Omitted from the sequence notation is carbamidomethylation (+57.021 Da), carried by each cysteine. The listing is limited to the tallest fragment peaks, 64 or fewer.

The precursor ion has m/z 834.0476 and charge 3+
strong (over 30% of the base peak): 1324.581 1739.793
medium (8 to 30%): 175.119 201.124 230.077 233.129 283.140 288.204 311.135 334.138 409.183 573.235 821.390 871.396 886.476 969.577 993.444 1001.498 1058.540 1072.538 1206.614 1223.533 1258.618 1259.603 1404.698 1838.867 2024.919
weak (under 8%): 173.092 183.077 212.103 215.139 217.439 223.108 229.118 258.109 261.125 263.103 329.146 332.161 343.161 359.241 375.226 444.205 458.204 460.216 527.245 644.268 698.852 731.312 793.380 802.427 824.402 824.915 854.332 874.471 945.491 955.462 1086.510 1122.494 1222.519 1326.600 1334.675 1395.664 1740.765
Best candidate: EAGAFDAVPCSHWADGGAGAVDLAR
Match probability: 0.99
Molecular formula: C107H158N32O36S; Theoretical neutral mass: 2499.1237 Da; Mass error: -1.1 ppm; Matched intensity: 51%; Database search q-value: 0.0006; Observed mass: 2499.121 Da; Stretches of unproven order: E1-G3, P9-H12, G16-D22, L23-A24
Fragment matches:
ion	m/z
a2+	173.092
y1+	175.119
b2-H2O+	183.077
int. DL-CO	201.124
int. DL	229.118
int. DGG	230.077
b3+	258.109
int. FD	263.103
b4-H2O+	311.135
b4+	329.146
int. AFD	334.138
int. GAVD	343.161
y3+	359.241
b5-H2O+	458.204
b6-H2O+	573.235
b7-H2O+	644.268
y10+	886.476
y19++	955.462
y11+	1001.498
y12+	1072.538
y21++	1086.510
y13+	1258.618
y17+	1739.793
y18+	1838.867
y20+	2024.919

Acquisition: Sampled organism(s): Danio rerio. Recorded for this sample: material: regenerating mandible tissue. Cleaved with trypsin. MS instrument: Q Exactive HF. Note that fragments of known charge are reported as if singly charged.